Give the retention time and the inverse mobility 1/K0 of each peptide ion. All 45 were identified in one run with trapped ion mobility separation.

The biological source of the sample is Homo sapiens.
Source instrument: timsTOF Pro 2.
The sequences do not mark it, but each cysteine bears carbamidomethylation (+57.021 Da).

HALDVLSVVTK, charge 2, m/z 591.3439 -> 1/K0 0.939, RT 64.4 min
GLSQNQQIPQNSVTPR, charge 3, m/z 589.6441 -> 1/K0 0.893, RT 46.2 min
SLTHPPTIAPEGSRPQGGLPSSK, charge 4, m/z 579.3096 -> 1/K0 0.961, RT 48.7 min
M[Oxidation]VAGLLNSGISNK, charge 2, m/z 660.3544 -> 1/K0 0.988, RT 55.6 min
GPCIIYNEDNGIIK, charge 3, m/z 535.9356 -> 1/K0 0.848, RT 65.5 min
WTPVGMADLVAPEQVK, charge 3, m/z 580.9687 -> 1/K0 0.900, RT 84.0 min
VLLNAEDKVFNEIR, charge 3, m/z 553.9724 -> 1/K0 0.885, RT 69.2 min
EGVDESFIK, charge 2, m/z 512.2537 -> 1/K0 0.858, RT 53.7 min
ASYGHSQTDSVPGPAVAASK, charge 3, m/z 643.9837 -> 1/K0 0.883, RT 39.2 min
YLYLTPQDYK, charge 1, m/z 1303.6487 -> 1/K0 1.422, RT 63.0 min
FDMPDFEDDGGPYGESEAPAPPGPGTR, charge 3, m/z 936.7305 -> 1/K0 1.005, RT 80.0 min
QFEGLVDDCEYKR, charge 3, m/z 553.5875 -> 1/K0 0.873, RT 52.7 min
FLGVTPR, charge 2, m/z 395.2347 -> 1/K0 0.801, RT 50.5 min
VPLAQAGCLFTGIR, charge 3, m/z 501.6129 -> 1/K0 0.814, RT 73.5 min
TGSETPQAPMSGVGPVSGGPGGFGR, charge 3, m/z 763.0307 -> 1/K0 0.939, RT 65.9 min
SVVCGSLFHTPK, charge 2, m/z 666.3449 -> 1/K0 1.028, RT 52.9 min
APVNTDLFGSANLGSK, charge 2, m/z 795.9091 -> 1/K0 1.085, RT 68.2 min
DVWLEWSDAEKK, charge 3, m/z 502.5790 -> 1/K0 0.813, RT 68.5 min
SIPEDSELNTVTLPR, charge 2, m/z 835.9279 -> 1/K0 1.125, RT 68.7 min
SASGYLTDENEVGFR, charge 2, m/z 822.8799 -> 1/K0 1.077, RT 61.1 min
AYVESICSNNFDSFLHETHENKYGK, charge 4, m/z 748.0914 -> 1/K0 0.980, RT 65.8 min
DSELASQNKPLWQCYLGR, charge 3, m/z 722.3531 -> 1/K0 0.917, RT 73.0 min
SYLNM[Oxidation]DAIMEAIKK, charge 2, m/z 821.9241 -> 1/K0 1.096, RT 69.3 min
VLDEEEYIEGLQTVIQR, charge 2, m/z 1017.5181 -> 1/K0 1.209, RT 90.7 min
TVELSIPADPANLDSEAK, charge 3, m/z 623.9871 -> 1/K0 0.866, RT 75.7 min
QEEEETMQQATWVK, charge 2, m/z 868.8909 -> 1/K0 1.105, RT 55.0 min
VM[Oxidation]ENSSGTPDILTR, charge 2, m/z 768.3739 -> 1/K0 1.040, RT 51.2 min
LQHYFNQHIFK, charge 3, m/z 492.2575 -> 1/K0 0.802, RT 47.9 min
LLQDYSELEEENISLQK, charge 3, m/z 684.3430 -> 1/K0 0.948, RT 74.6 min
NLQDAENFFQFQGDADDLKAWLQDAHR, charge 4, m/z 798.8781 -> 1/K0 1.009, RT 96.4 min
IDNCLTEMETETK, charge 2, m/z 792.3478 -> 1/K0 1.065, RT 56.7 min
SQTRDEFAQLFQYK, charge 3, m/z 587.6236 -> 1/K0 0.911, RT 58.5 min
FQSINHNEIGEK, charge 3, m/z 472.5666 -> 1/K0 0.809, RT 35.3 min
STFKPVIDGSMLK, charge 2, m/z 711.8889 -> 1/K0 1.024, RT 61.9 min
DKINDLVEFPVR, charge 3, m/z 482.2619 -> 1/K0 0.820, RT 71.4 min
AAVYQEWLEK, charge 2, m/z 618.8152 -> 1/K0 0.925, RT 64.6 min
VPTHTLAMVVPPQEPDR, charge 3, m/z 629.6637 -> 1/K0 0.846, RT 59.4 min
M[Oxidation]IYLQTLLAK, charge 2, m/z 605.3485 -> 1/K0 0.945, RT 76.4 min
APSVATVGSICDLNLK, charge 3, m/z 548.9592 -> 1/K0 0.861, RT 73.0 min
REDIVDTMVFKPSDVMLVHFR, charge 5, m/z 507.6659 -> 1/K0 0.869, RT 85.7 min
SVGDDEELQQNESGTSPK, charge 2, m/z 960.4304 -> 1/K0 1.138, RT 39.0 min
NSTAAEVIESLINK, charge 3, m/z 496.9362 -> 1/K0 0.837, RT 88.1 min
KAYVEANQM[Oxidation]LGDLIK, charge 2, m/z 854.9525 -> 1/K0 1.134, RT 60.0 min
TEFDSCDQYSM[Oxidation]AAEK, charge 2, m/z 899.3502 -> 1/K0 1.092, RT 44.2 min
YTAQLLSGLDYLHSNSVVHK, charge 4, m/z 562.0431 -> 1/K0 0.846, RT 73.5 min